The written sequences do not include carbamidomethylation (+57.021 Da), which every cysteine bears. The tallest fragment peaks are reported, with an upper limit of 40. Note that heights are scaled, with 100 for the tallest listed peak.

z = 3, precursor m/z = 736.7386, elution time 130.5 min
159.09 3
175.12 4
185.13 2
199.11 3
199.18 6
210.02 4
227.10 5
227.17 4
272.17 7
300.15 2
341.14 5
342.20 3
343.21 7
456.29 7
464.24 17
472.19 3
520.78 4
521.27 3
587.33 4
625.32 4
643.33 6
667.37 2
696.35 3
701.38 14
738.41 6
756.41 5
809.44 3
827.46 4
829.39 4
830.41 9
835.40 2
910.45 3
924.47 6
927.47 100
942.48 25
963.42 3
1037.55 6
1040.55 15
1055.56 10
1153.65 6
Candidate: LLDEATLADILLPENMIAPR (secure, 99%)
Modified residues: none | Chemical formula: C98H166N24O31S | Monoisotopic mass: 2207.1872 Da | Backbone bonds with an ion: 15 of 19 | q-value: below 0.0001 | Protein: Aspartate ammonia-lyase (aspA, Q9HTD7) | Location: 449-468 | Neutral mass: 2207.194 Da | Order not fixed by the main ion series: E4-T6, A8-D9
Ion assignments:
159.09 3 ?
175.12 4 y1
185.13 2 int. LA
199.11 3 int. PE-CO
199.18 6 a2
210.02 4 ?
227.10 5 int. PE
227.17 4 b2
272.17 7 y2
300.15 2 int. LAD
341.14 5 int. PEN
342.20 3 b3
343.21 7 y3
456.29 7 y4
464.24 17 y8++
472.19 3 int. PENM
520.78 4 y9++
521.27 3 ?
587.33 4 y5
625.32 4 b6-H2O
643.33 6 b6
667.37 2 ?
696.35 3 ?
701.38 14 y6
738.41 6 b7-H2O
756.41 5 b7
809.44 3 b8-H2O
827.46 4 ?
829.39 4 ?
830.41 9 y7
835.40 2 ?
910.45 3 y8-NH3
924.47 6 b9-H2O
927.47 100 y8
942.48 25 b9
963.42 3 ?
1037.55 6 b10-H2O
1040.55 15 y9
1055.56 10 b10
1153.65 6 y10

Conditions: Sampled organism(s): Pseudomonas aeruginosa PAO1. Sample details: strain: PAO1; material: cell lysate; medium: iron-starvation medium. Enzyme used for proteolysis: trypsin. Instrument for these spectra: Q Exactive.